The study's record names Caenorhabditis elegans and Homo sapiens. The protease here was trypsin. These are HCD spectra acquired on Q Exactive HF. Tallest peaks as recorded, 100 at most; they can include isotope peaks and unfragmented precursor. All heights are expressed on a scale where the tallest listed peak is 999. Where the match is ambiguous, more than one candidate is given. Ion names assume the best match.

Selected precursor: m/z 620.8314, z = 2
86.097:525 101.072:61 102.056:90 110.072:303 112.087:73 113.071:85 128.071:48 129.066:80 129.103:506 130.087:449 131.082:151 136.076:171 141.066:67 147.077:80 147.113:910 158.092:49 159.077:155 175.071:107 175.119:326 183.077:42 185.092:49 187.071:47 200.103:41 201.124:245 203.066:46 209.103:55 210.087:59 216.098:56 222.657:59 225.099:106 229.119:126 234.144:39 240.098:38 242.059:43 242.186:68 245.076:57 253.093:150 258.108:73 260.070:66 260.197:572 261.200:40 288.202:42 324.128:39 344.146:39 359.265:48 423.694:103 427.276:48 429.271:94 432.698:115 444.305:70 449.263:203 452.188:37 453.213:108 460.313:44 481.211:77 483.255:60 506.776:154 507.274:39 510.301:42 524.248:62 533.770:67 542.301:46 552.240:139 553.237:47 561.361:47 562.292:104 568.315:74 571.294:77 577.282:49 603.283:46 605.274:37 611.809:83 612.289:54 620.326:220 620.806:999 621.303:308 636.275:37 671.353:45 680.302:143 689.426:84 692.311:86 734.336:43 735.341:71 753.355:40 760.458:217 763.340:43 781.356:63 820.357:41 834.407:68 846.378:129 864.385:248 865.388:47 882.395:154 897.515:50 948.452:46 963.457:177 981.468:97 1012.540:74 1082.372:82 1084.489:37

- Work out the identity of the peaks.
  147.11 -> y1 +K, 260.20 -> y2 +I, 359.27 -> y3 +V, 460.31 -> y4 +T, 561.36 -> y5 +T, 689.43 -> y6 +Q, 760.46 -> y7 +A, 897.52 -> y8 +H, 449.26 -> y8^2, 1012.54 -> y9 +D, 506.78 -> y9^2, 571.29 -> y10^2 +E, 229.12 -> b2 +VE, 344.15 -> b3 +D, 481.21 -> b4 +H, 552.24 -> b5 +A, 680.30 -> b6 +Q, 781.36 -> b7 +T, 882.40 -> b8 +T, 981.47 -> b9 +V, 129.10 -> y1-18, 130.09 -> y1-17, 242.19 -> y2-18, 562.29 -> y10-18^2, 763.34 -> b7-18, 864.39 -> b8-18, 432.70 -> b8-18^2, 963.46 -> b9-18, 201.12 -> a2, 453.21 -> a4, 524.25 -> a5, 753.36 -> a7, 200.10 -> internal AQ, 209.10 -> internal HA, 225.10 -> internal DH-28, 245.08 -> internal ED, 253.09 -> internal DH, 324.13 -> internal DHA, 452.19 -> internal DHAQ, 86.10 -> L/I immonium, 101.07 -> Q immonium, 102.06 -> E immonium, 110.07 -> H immonium, 261.20 -> y2 M+1, 507.27 -> y9^2 M+1, 865.39 -> b8-18 M+1

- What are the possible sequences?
  #1 VEDHAQTTVIK (99%)

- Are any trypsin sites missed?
  No.